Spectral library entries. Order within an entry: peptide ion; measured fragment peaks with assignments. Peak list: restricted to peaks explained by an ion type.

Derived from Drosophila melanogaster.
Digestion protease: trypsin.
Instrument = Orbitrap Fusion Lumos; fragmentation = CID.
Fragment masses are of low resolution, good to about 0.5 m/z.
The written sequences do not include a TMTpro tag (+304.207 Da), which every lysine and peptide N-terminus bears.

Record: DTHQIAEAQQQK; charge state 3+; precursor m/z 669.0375
393.8:292 b4++, 420.3:137 b1, 450.3:316 b5++
451.3:419 y1, 452.3:43 y1 iso1, 485.9:374 b6++
503.3:81 b2-H2O, 550.4:617 b7++, 562.3:107 y2-NH3
579.4:563 y2, 580.4:57 y2 iso1, 585.9:573 b8++
649.8:622 b9++, 663.1:186 precursor-H2O+++, 689.4:37 y3-H2O
690.5:140 y3-NH3, 691.4:52 y3-NH3 iso1, 705.3:114 b10-NH3++ or b10-H2O++
707.4:326 y3, 708.4:65 y3 iso1, 714.1:999 b10++
777.8:349 b11++, 786.5:67 b4, 793.5:143 y11++
818.5:91 y4-NH3, 835.5:144 y4, 836.5:69 y4 iso1
889.5:69 y5-NH3, 899.5:44 b5, 906.6:162 y5
907.6:39 y5 iso1, 970.5:58 b6, 1035.6:100 y6
1099.6:56 b7, 1106.7:81 y7, 1107.7:28 y7 iso1
1170.6:62 b8, 1171.6:30 b8 iso1, 1298.6:41 b9
Chance of being right: 0.99